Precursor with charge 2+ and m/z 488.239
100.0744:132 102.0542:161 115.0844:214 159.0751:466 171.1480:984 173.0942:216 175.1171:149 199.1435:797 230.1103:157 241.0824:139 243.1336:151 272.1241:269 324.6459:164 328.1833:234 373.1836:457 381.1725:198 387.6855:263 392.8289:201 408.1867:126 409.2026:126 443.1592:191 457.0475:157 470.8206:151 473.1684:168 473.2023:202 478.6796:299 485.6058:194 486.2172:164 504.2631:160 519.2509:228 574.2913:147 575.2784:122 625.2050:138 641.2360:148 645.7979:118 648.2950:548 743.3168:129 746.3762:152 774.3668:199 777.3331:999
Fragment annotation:
* 175.1171 = y1
* 519.2509 = y4
* 648.2950 = y5
* 324.6459 = y5^2+
* 777.3331 = y6
* 199.1435 = b2
* 328.1833 = b3
* 373.1836 = y3-18
* 171.1480 = a2
* 486.2172 = int(VEEQ)
* 102.0542 = imm. E
Peptide: VVEEQESR - firm
Molecular formula: C39H66N12O17 | Monoisotopic mass: 974.4669 Da | Intensity explained: 48% | Cleavages seen: 4 of 7 | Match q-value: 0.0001 | Neutral mass: 974.463 Da | Residues whose order the peaks leave open: Q5-S7

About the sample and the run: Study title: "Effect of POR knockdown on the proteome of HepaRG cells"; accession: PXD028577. The sample under study is from Homo sapiens. Proteomic effects of CRISPR/Cas9-mediated POR knockdown in the human hepatic cell line HepaRG were studied. Two independent POR knockdown lines were compared with a vector control line using label-free LC-MS/MS, with three biological replicates each. Conditions of this sample: strain: HepaRG; material: differentiated HepaRG cells. For digestion, trypsin was used. Recorded on 6550 iFunnel Q-TOF LC/MS.